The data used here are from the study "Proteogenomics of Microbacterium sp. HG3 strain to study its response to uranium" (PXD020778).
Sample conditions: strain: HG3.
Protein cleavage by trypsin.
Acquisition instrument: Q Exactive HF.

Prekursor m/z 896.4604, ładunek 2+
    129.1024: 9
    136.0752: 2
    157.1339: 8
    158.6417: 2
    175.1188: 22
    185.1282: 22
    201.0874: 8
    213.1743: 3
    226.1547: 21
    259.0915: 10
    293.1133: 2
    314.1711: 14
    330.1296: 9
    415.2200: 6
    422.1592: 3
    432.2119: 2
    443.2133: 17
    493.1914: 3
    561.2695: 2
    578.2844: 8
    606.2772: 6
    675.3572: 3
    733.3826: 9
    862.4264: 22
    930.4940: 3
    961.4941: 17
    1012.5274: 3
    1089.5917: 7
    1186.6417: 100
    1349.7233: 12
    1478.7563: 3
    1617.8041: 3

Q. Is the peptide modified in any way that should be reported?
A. No, nothing to report.

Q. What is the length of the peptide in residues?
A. The peptide is 16 residues long.

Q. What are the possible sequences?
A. LAEEYPKVETAASLDR
Confidence: 99%
Competing matches: none in contention

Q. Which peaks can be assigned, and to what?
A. y1 at 175.1188 | y7 at 733.3826 | y8 at 862.4264 | y9 at 961.4941 | y10 at 1089.5917 | y11 at 1186.6417 | y12++ at 675.3572 | y13 at 1478.7563 | b2 at 185.1282 | b3 at 314.1711 | b4 at 443.2133 | b5 at 606.2772 | b8 at 930.4940 | b15 at 1617.8041 | a2 at 157.1339 | a4 at 415.2200 | a5 at 578.2844 | AE internal at 201.0874 | PK internal at 226.1547 | EE internal at 259.0915 | EY internal at 293.1133 | AEE internal at 330.1296 | EEY internal at 422.1592 | AEEY internal at 493.1914 | immonium Y at 136.0752

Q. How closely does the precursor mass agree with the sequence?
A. Theory gives m/z 896.4598; the error is then +0.7 ppm.

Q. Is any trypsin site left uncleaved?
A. 1 (after K7).

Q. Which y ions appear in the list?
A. y1, y7, y8, y9, y10, y11, y12 and y13.

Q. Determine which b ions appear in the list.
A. b2, b3, b4, b5, b8 and b15.